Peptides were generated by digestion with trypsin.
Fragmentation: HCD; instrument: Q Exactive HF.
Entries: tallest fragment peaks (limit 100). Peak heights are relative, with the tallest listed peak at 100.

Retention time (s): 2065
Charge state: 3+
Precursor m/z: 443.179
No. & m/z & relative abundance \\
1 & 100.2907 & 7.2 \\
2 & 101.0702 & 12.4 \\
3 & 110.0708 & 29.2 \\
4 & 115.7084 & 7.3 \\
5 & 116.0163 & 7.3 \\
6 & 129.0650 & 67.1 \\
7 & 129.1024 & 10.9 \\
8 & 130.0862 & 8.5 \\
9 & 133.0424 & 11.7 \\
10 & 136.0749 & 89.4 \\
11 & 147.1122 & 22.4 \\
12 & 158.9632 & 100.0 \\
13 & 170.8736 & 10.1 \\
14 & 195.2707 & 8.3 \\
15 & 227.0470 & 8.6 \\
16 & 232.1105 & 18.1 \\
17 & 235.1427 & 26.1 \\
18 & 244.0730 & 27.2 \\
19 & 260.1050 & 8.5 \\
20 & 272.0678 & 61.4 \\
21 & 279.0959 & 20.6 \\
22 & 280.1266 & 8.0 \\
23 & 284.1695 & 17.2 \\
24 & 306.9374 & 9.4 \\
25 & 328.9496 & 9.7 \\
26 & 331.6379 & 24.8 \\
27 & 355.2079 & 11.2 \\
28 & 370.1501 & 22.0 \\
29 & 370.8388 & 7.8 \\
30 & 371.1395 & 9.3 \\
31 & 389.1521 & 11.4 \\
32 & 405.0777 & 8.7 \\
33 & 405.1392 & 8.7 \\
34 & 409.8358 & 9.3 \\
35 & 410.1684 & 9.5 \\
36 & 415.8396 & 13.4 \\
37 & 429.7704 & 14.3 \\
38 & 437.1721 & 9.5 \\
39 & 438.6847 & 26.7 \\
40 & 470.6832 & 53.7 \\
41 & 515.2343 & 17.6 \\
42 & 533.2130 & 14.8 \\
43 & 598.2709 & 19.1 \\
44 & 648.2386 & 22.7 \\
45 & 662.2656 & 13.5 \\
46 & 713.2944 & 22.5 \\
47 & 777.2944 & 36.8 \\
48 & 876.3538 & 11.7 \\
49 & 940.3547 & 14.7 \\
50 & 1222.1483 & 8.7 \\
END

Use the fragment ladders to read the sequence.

The precursor at m/z 443.179, charge 3+, has a neutral mass of 1326.515 Da.

y ions: C-terminus first, starting mass water plus a proton (19.018):
y1 147.1122: +128.0944 = K
y2 284.1695: +137.0573 = H
y3 355.2079: +71.0384 = A
y4 515.2343: +160.0264 = C(+57.02)
y5 662.2656: +147.0313 = M(+15.99)
y6 777.2944: +115.0288 = D
y7 940.3547: +163.0603 = Y
Delta mass, final y ion to intact peptide (MH+): 387.17 = a gap, not read here

From these steps alone: <gap 387.17>YDM(ox)C(cam)AHK.

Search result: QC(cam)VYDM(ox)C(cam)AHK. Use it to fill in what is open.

QC(cam)V weighs 387.158, for the gap of 387.17.
Calculated mass 1326.516 Da; observed 1326.515 Da.

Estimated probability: 0.99
Marked peaks: Imm-Y at 136.0749, b2-NH3+ at 272.0678, y7++ at 470.6832, y6+ at 777.2944, Imm-H at 110.0708, y7-CH4SO++ at 438.6847, y5++ at 331.6379, b5-H2O+ at 648.2386, y6-CH4SO+ at 713.2944, y1+ at 147.1122, b3-H2O+ at 370.1501, int. YD at 279.0959, y5-CH4SO+ at 598.2709, int. C(cam)V-CO at 232.1105, y4+ at 515.2343, y2+ at 284.1695, b4-H2O+ at 533.2130, y7+ at 940.3547, y5+ at 662.2656, a1+ at 101.0702, Imm-C(cam) at 133.0424, y7-CH4SO+ at 876.3538, y6++ at 389.1521, y3+ at 355.2079, y1-H2O+ at 129.1024, p-H2O+++ at 437.1721, b3-NH3+ at 371.1395, int. C(cam)V at 260.1050, y1-NH3+ at 130.0862